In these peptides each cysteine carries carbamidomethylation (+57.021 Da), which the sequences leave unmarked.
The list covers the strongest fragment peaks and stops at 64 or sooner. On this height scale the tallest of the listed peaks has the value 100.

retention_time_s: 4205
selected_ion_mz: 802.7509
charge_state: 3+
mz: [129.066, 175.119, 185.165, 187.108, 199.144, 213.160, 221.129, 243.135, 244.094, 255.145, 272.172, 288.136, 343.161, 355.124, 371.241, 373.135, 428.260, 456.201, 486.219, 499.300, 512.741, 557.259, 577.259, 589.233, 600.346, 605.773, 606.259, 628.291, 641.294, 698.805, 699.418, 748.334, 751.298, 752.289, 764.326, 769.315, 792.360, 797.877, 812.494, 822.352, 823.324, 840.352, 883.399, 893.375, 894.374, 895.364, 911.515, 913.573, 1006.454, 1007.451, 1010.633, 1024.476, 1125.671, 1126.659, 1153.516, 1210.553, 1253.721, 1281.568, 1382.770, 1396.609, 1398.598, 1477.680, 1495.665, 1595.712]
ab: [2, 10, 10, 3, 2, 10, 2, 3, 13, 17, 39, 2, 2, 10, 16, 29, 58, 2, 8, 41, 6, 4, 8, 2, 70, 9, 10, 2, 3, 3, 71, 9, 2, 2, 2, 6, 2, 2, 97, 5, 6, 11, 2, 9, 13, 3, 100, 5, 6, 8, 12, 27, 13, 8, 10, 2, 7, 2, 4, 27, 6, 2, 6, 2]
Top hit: FTGANDYAAIEGADVVIVTAGVPR - 99%
Mods: none
Monoisotopic mass: 2405.2227 Da
Error: +3.4 ppm
Matched intensity: 77%
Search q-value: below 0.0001
From protein: Malate dehydrogenase (mdh, Q57AX1)
Fragment annotation: 175.119 is y1, 272.172 is y2, 371.241 is y3, 428.260 is y4, 499.300 is y5, 600.346 is y6, 699.418 is y7, 812.494 is y8, 1010.633 is y10, 1125.671 is y11, 1253.721 is y13, 1382.770 is y14, 606.259 is b6, 769.315 is b7, 840.352 is b8, 1024.476 is b10, 1153.516 is b11, 1210.553 is b12, 1281.568 is b13, 1396.609 is b14, 1495.665 is b15, 255.145 is y2-NH3, 288.136 is b3-H2O, 589.233 is b6-NH3, 751.298 is b7-H2O, 752.289 is b7-NH3, 822.352 is b8-H2O, 823.324 is b8-NH3, 893.375 is b9-H2O, 894.374 is b9-NH3, 1006.454 is b10-H2O, 1007.451 is b10-NH3, 1477.680 is b15-H2O, 221.129 is a2, 129.066 is internal GA, 185.165 is internal VI-CO, 199.144 is internal VV, 213.160 is internal VI, 243.135 is internal IE, 244.094 is internal GAD, 343.161 is internal GADV, 373.135 is internal EGAD

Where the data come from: The specimen is from Brucella abortus. Proteolytic enzyme: trypsin. MS used: Q Exactive.